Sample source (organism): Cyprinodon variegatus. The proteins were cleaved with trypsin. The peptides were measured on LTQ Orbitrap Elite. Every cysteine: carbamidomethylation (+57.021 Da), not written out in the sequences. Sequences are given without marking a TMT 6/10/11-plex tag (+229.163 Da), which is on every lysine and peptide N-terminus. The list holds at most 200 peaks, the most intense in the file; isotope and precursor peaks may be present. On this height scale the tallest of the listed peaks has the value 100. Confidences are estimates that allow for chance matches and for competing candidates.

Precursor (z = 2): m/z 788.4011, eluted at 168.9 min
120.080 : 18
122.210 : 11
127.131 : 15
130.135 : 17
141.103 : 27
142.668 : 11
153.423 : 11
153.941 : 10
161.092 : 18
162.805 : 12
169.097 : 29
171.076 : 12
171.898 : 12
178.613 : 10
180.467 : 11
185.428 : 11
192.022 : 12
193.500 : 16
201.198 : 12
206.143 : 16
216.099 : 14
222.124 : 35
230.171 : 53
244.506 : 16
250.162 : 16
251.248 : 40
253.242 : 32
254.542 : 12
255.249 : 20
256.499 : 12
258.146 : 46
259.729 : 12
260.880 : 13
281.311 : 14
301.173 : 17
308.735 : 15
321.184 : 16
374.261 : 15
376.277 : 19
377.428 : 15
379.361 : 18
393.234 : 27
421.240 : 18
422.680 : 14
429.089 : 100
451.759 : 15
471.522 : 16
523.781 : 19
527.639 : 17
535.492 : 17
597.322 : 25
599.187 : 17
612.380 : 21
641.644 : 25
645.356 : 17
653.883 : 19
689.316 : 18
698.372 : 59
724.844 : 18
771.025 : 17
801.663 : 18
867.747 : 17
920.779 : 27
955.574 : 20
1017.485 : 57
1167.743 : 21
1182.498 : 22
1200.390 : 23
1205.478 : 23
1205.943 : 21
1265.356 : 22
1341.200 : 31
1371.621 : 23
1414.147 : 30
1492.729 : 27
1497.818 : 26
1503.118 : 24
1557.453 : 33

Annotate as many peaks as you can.
161.092 = y2, 258.146 = y3, 393.234 = b1, 597.322 = b3, 698.372 = b4, 1017.485 = b7, 120.080 = immonium F, 230.171 = intact tag, 127.131 = reporter, 130.135 = reporter

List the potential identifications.
YFGTFGDLSTPAA
Reliability: secure
Next best: -